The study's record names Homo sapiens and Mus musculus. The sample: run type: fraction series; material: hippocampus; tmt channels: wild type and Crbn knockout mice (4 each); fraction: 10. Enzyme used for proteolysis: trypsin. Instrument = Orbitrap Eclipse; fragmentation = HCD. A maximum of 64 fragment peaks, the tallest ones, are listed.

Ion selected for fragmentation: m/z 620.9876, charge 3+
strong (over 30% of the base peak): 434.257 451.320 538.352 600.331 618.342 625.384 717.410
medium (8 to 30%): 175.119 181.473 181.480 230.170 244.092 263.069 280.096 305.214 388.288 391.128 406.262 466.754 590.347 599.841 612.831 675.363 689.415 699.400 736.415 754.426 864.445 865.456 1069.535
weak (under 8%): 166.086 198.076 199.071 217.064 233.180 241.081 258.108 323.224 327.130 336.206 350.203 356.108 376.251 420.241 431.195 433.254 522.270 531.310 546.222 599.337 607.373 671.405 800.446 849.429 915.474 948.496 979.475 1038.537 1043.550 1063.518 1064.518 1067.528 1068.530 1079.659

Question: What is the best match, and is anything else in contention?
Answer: [+304.2071]-EPSVM[+15.9949]DQESSK[+304.2071] (high)

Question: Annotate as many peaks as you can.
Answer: 244.092 = DQ internal, 258.108 = QE internal, 263.069 = M[+15.9949]D internal, 305.214 = cleaved tag, 391.128 = M[+15.9949]DQ internal, 406.262 = a1+, 431.195 = PSVM[+15.9949] internal, 434.257 = b1+, 451.320 = y1+, 531.310 = b2+, 538.352 = y2+, 546.222 = PSVM[+15.9949]D internal, 590.347 = a3+, 600.331 = b3-H2O+, 607.373 = y3-H2O+, 618.342 = b3+, 625.384 = y3+, 689.415 = a4+, 699.400 = b4-H2O+, 717.410 = b4+, 736.415 = y4-H2O+, 754.426 = y4+, 800.446 = b5-CH4SO+, 864.445 = b5+, 865.456 = y5-NH3+, 915.474 = b6-CH4SO+, 979.475 = b6+

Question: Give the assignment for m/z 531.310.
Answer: mz=531.310; ion=b2+; description=the first 2 residues (EP), charge 1+